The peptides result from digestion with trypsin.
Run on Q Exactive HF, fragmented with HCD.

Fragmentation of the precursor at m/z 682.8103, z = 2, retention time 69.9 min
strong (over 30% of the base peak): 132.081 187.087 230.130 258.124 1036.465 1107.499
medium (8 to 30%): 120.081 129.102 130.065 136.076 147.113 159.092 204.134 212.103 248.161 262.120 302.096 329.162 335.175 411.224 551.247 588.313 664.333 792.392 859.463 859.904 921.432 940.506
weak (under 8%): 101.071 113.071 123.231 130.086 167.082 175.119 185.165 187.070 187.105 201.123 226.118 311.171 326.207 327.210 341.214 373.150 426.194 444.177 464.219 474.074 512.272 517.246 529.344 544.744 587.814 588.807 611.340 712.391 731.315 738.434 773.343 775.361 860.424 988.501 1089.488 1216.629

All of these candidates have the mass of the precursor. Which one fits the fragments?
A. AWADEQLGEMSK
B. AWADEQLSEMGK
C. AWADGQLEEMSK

Candidate B: AWADEQLSEMGK.

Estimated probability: 99%
Peak annotations: y1 147.11 | y2 204.13 | y3 335.18 | y4 464.22 | y5 551.25 | y6 664.33 | y7 792.39 | y8 921.43 | y9 1036.47 | y10 1107.50 | b2 258.12 | b3 329.16 | y1-H2O 129.10 | y1-NH3 130.09 | y2-NH3 187.11 | y7-NH3 775.36 | y10-H2O 1089.49 | a2 230.13 | internal-AD 187.07 | internal-LS 201.12 | internal-WAD 373.15 | immonium Q 101.07 | immonium W 159.09